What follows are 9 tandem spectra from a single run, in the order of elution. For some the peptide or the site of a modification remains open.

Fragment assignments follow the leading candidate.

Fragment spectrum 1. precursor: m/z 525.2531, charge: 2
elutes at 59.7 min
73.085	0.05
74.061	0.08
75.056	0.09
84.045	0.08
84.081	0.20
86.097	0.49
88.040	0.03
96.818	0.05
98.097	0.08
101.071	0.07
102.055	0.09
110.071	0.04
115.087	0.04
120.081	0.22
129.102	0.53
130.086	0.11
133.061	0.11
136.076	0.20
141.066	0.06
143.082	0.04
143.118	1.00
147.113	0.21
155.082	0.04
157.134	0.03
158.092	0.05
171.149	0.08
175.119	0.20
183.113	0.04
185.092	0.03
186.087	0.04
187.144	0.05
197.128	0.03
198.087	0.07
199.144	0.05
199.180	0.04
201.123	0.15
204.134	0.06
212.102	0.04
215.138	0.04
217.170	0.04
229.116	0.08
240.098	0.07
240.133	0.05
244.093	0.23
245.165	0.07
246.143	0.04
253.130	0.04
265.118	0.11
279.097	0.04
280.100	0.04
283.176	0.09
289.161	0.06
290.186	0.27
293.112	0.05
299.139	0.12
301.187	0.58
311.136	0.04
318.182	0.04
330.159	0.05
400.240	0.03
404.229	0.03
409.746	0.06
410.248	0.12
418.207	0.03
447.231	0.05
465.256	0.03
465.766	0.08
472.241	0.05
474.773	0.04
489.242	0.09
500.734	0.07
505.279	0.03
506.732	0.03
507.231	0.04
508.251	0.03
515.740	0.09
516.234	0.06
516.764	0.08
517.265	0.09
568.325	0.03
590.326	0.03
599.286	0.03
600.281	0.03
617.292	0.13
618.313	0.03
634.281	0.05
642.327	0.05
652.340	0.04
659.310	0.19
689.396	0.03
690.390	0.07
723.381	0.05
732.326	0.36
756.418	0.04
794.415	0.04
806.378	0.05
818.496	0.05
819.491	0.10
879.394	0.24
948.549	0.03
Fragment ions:
175.119	y1
289.161	y2
418.207	y3
489.242	y4
732.326	y6
879.394	y7
318.182	b2
158.092	y1-NH3
599.286	y5-H2O
143.118	a1
290.186	a2
84.045	imm E-H2O
86.097	imm L/I
88.040	imm D
101.071	imm Q
102.055	imm E
120.081	imm F
Proposed sequence: [Carbamidomethyl]-IFDQAENR
How sure: fair
Measured neutral mass: 1048.492 Da

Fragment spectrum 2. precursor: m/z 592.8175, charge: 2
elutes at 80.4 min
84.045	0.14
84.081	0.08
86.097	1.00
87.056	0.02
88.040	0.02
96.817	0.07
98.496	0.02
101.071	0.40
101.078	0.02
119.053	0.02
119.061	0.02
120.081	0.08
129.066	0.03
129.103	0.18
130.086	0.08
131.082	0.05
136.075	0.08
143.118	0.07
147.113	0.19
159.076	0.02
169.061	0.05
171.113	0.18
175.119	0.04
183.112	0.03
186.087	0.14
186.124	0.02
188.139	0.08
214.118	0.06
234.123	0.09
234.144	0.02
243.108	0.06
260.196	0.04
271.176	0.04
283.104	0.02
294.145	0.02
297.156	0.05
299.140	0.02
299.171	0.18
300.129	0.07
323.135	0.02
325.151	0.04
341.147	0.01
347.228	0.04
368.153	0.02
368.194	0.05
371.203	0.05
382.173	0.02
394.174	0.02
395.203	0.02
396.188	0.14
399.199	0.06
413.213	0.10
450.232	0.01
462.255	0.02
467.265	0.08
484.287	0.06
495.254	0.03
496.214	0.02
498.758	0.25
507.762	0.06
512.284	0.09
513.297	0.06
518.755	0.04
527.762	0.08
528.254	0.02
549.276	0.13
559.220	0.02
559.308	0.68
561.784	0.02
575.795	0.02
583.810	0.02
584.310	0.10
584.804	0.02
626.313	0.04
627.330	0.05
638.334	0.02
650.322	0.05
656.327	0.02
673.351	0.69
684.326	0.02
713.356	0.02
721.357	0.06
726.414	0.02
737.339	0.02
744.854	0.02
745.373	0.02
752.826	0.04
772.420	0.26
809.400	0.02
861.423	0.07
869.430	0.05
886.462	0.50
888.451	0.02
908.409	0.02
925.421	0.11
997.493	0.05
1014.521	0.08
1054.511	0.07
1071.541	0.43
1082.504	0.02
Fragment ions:
147.113	y1
260.196	y2
347.228	y3
462.255	y4
559.308	y5
673.351	y6
772.420	y7
886.462	y8
1014.521	y9
507.762	y9²⁺
1071.541	y10
171.113	b2
299.171	b3
413.213	b4
512.284	b5
129.103	y1-H2O
130.086	y1-NH3
656.327	y6-NH3
869.430	y8-NH3
997.493	y9-NH3
498.758	y9-H2O²⁺
1054.511	y10-NH3
527.762	y10-NH3²⁺
395.203	b4-H2O
396.188	b4-NH3
495.254	b5-NH3
908.409	b9-NH3
143.118	a2
271.176	a3
484.287	a5
583.810	p-H2O²⁺
186.087	internal GQ
186.124	internal NV-CO
214.118	internal NV
243.108	internal QN
300.129	internal GQN
399.199	internal GQNV
84.045	imm Q-NH3
84.081	imm K-NH3
86.097	imm L/I
87.056	imm N
101.071	imm Q
Proposed sequence: IGQNVNPS[Formyl]SIK
How sure: good
Mods: formylation on S8 | Calculated mass: 1183.6197 Da | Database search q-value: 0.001 | Measured neutral mass: 1183.620 Da

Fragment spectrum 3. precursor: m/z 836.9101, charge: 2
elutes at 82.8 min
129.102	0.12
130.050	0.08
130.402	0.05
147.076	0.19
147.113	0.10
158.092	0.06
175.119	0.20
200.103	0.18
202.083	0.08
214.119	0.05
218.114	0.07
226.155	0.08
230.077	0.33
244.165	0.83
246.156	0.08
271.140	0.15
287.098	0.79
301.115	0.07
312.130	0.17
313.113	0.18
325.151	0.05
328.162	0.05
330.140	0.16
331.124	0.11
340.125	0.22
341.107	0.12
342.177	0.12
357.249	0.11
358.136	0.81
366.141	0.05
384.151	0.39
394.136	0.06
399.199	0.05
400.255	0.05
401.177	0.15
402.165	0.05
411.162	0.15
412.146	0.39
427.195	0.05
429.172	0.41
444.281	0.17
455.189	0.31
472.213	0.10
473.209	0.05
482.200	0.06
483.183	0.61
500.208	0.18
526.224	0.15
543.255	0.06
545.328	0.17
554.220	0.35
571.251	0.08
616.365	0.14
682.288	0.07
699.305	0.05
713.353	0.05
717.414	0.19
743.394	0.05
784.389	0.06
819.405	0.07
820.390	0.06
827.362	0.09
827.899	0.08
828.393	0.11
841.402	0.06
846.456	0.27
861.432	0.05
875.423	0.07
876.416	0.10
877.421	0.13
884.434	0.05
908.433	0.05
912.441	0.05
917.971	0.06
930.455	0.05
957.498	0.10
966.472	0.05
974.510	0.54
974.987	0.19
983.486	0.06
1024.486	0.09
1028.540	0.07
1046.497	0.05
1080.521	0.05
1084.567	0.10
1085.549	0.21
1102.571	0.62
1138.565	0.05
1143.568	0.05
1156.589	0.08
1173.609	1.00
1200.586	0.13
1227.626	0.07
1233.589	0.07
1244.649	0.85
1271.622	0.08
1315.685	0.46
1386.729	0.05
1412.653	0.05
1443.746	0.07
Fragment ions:
147.113	y1
244.165	y2
357.249	y3
444.281	y4
545.328	y5
616.365	y6
717.414	y7
846.456	y8
974.510	y9
1102.571	y10
1173.609	y11
1244.649	y12
1315.685	y13
1386.729	y14
1443.746	y15
230.077	b2
287.098	b3
358.136	b4
429.172	b5
500.208	b6
571.251	b7
699.305	b8
827.362	b9
129.102	y1-H2O
226.155	y2-H2O
1084.567	y10-H2O
1085.549	y10-NH3
1156.589	y11-NH3
1227.626	y12-NH3
340.125	b4-H2O
411.162	b5-H2O
482.200	b6-H2O
202.083	a2
330.140	a4
401.177	a5
472.213	a6
543.255	a7
827.899	p-H2O²⁺
828.393	p-NH3²⁺
200.103	internal AQ
214.119	internal AAA
271.140	internal AAQ
301.115	internal D[Carbamidomethyl]GA
328.162	internal AQQ
342.177	internal AAAQ
399.199	internal AAQQ
Proposed sequence: GD[Carbamidomethyl]GAAAAQQETATSLPK
How sure: tentative
Other possibilities: [Carbamidomethyl]-GDGAAAAQQETATSLPK, speculative
Localization is not certain.
Measured neutral mass: 1671.806 Da

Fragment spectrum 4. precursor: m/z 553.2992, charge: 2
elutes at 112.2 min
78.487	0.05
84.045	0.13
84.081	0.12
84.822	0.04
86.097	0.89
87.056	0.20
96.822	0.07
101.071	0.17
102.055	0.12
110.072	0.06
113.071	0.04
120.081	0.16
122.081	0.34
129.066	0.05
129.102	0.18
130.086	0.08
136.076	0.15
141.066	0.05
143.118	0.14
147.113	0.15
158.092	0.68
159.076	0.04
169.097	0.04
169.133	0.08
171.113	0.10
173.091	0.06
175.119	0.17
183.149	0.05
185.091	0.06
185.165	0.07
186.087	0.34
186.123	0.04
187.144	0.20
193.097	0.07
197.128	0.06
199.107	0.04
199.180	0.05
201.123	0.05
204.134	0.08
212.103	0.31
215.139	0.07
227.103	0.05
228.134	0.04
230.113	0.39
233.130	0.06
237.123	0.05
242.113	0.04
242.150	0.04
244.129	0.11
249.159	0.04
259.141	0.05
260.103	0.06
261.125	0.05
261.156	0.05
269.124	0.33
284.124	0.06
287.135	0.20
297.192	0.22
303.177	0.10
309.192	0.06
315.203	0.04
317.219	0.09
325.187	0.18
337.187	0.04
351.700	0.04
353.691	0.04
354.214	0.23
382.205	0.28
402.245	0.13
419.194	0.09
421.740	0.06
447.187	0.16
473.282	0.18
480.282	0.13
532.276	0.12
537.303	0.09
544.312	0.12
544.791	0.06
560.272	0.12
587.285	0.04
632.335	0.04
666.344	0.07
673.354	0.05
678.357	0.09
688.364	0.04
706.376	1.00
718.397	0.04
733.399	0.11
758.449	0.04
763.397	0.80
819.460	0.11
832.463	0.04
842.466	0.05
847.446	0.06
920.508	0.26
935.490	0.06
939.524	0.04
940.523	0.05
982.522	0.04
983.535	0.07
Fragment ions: no assignments
Proposed sequence: no peptide assigned
Measured neutral mass: 1104.584 Da

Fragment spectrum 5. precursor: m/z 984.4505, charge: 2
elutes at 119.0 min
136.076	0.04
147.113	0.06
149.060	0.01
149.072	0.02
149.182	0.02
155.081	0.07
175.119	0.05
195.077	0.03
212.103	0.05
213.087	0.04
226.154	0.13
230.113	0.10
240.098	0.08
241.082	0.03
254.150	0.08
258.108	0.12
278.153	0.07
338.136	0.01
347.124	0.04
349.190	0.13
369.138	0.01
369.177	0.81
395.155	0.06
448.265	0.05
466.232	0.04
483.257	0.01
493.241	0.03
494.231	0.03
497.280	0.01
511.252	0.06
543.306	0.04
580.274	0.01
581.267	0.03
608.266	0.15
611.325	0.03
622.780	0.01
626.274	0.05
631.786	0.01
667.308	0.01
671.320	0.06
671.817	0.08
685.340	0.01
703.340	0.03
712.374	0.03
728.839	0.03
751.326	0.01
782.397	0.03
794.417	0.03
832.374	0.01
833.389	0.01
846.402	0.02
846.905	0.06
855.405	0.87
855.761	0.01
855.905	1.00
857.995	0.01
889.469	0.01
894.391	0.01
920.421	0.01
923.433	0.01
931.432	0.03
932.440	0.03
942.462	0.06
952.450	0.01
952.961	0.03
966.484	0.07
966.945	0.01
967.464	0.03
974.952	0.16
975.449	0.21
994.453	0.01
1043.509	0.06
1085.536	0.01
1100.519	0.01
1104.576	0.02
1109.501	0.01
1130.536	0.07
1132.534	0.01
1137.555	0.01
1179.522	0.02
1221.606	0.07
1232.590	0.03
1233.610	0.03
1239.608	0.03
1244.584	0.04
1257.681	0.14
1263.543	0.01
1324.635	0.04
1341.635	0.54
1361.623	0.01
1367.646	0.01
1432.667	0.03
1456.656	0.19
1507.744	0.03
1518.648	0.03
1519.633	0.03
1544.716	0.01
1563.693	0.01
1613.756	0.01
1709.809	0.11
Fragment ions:
147.113	y1
278.153	y2
349.190	y3
448.265	y4
611.325	y5
712.374	y6
942.462	y8
1043.509	y9
1130.536	y10
1244.584	y11
1341.635	y12
671.320	y12²⁺
1456.656	y13
728.839	y13²⁺
1709.809	y16
855.405	y16²⁺
258.108	b2
511.252	b5
626.274	b6
846.402	y16-H2O²⁺
846.905	y16-NH3²⁺
240.098	b2-H2O
241.082	b2-NH3
338.136	b3-NH3
395.155	b4-NH3
493.241	b5-H2O
494.231	b5-NH3
608.266	b6-H2O
230.113	a2
483.257	a5
974.952	p-H2O²⁺
975.449	p-NH3²⁺
155.081	internal PG
212.103	internal PN
213.087	internal DP
254.150	internal PGV
369.177	internal PGVD
466.232	internal PGVDP
580.274	internal PGVDPN
136.076	imm Y
671.817	y12²⁺ isotope
855.905	y16²⁺ isotope
Proposed sequence: QEPGVDPNSTTETYVAMK at M+1
How sure: good
Mods: none | Calculated mass: 1965.8990 Da | Measured neutral mass: 1966.886 Da (M+1 peak)

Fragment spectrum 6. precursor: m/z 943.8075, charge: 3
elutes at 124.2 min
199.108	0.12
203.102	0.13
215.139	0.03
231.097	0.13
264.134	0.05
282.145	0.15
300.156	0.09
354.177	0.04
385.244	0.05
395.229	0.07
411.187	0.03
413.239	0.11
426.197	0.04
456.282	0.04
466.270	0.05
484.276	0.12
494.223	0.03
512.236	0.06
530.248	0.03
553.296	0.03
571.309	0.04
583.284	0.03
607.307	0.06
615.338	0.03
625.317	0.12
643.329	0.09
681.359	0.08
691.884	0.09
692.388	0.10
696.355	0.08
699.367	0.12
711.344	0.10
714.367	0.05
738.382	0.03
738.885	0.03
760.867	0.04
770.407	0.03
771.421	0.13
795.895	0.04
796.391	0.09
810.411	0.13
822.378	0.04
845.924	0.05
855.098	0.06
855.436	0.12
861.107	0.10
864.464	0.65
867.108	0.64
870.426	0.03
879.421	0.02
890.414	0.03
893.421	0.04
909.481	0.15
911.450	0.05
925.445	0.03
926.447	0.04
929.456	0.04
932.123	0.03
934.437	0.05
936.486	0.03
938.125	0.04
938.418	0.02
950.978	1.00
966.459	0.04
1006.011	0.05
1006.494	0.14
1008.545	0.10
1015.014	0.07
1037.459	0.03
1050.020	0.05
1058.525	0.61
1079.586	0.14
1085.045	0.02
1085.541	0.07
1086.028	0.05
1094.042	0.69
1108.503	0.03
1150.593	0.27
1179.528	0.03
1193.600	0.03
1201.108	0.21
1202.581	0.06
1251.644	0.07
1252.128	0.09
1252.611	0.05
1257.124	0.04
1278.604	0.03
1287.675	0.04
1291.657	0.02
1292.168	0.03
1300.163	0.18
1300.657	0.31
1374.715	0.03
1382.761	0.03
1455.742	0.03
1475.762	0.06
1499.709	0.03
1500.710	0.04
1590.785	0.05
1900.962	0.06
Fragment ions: no assignments
Proposed sequence: unidentified
Measured neutral mass: 2828.401 Da

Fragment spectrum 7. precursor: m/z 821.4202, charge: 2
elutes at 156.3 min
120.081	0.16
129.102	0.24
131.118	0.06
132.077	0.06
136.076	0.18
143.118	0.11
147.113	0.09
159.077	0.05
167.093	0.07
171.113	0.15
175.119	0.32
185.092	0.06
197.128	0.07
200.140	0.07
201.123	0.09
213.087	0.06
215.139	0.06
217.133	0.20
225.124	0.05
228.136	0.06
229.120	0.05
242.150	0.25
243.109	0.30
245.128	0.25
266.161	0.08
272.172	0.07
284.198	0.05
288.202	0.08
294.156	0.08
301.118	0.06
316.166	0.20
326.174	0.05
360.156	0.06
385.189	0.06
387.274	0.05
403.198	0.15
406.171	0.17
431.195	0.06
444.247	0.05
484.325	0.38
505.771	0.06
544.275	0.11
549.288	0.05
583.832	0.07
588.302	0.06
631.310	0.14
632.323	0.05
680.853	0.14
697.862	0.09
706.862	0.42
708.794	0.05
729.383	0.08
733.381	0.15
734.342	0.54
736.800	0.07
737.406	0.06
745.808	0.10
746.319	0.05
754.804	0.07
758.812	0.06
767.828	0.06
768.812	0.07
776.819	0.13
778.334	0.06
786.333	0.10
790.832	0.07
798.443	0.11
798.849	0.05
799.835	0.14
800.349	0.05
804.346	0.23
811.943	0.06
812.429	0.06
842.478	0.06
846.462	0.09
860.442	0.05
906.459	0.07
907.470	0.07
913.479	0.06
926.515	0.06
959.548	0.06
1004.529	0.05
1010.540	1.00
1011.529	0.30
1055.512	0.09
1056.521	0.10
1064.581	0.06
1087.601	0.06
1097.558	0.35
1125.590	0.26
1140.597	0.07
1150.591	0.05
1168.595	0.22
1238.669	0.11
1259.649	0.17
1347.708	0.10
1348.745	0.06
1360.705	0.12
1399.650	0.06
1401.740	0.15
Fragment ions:
175.119	y1
288.202	y2
387.274	y3
484.325	y4
798.443	y7
913.479	y8
1010.540	y9
505.771	y9²⁺
1097.558	y10
549.288	y10²⁺
1168.595	y11
706.862	y13²⁺
229.120	b2
326.174	b3
544.275	b5
631.310	b6
1150.591	y11-H2O
697.862	y13-H2O²⁺
201.123	a2
316.166	internal PFA
360.156	internal DPF
403.198	internal PFAS
431.195	internal DPFA
120.081	imm F
Proposed sequence: LDPFASPDQADPVLR at M+1
How sure: firm
Mods: none | Calculated mass: 1639.8206 Da | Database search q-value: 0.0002 | Measured neutral mass: 1640.826 Da (M+1 peak)

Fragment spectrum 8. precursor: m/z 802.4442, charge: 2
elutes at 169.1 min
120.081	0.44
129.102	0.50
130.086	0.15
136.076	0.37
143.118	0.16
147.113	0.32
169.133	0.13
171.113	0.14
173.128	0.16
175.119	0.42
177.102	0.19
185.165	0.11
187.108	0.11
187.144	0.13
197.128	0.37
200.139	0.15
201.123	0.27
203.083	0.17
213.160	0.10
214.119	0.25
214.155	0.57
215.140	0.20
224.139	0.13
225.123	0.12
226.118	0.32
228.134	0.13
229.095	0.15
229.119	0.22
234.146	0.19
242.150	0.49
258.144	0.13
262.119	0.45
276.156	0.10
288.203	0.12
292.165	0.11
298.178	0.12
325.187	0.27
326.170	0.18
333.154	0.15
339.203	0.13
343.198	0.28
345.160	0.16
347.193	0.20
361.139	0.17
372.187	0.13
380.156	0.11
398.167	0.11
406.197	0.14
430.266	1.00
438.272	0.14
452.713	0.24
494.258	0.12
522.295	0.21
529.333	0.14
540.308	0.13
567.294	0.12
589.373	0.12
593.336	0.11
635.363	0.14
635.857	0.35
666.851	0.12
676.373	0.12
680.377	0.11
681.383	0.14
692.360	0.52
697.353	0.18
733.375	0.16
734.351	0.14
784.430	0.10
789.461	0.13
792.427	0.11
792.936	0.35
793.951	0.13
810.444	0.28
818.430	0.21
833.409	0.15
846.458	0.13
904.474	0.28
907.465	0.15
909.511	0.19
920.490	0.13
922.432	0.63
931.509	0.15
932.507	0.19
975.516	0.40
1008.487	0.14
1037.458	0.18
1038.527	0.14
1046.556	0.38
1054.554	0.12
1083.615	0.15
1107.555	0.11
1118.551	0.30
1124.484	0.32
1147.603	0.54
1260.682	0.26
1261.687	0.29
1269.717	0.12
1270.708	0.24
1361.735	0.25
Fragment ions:
147.113	y1
234.146	y2
430.266	y4
529.333	y5
676.373	y6
789.461	y7
904.474	y8
975.516	y9
1046.556	y10
1147.603	y11
1260.682	y12
1361.735	y13
242.150	b2
343.198	b3
129.102	y1-H2O
130.086	y1-NH3
224.139	b2-H2O
225.123	b2-NH3
325.187	b3-H2O
326.170	b3-NH3
438.272	b4-H2O
540.308	b5-NH3
909.511	b9-H2O
214.155	a2
792.936	p-H2O²⁺
1261.687	y12 isotope
Proposed sequence: QLTLTAADLM[Oxidation]VPVSK at M+1
How sure: firm
Mods: oxidation on M10 | Calculated mass: 1601.8698 Da | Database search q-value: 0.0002 | Measured neutral mass: 1602.874 Da (M+1 peak)

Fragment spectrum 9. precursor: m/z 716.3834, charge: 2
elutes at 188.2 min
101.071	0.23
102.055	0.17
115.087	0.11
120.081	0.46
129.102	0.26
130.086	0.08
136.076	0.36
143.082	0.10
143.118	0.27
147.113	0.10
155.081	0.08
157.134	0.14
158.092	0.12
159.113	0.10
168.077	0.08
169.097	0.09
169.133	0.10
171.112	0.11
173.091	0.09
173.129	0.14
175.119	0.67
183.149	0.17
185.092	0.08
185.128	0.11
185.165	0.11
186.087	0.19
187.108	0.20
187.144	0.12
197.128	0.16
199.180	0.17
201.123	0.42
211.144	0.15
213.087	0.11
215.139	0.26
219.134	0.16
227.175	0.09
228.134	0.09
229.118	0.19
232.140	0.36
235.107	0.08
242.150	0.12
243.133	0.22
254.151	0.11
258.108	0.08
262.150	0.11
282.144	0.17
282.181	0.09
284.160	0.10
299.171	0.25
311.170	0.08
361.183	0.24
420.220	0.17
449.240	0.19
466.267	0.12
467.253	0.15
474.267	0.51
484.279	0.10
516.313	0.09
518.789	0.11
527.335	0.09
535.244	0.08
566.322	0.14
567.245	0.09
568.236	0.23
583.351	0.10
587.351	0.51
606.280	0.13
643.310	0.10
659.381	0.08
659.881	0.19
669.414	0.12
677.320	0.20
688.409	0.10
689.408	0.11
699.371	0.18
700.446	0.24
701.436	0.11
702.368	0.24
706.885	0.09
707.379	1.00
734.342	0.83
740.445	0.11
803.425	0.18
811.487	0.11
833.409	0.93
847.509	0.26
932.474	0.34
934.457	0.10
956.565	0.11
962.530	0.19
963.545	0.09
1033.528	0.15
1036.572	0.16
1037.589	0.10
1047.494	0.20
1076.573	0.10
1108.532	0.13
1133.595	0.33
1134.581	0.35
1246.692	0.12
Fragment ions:
175.119	y1
232.140	y2
361.183	y3
474.267	y4
587.351	y5
847.509	y7
962.530	y8
1076.573	y9
1133.595	y10
186.087	b2
299.171	b3
168.077	b2-H2O
282.144	b3-NH3
568.236	b6-NH3
101.071	a1
158.092	a2
707.379	p-H2O²⁺
228.134	internal GLG
102.055	imm E
120.081	imm F
Proposed sequence: QGLGNDFLILEGR
How sure: firm
Mods: none | Calculated mass: 1430.7518 Da | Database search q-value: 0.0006 | Measured neutral mass: 1430.752 Da

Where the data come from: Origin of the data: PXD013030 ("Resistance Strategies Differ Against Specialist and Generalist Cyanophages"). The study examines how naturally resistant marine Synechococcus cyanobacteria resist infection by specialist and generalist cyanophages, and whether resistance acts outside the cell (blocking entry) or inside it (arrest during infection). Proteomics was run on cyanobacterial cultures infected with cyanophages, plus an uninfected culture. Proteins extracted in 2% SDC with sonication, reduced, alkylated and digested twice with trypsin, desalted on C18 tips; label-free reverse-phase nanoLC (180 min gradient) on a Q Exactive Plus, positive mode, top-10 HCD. Sample details: organism: Synechococcus; treatment: uninfected. The sample was digested using trypsin. Fragmentation by HCD.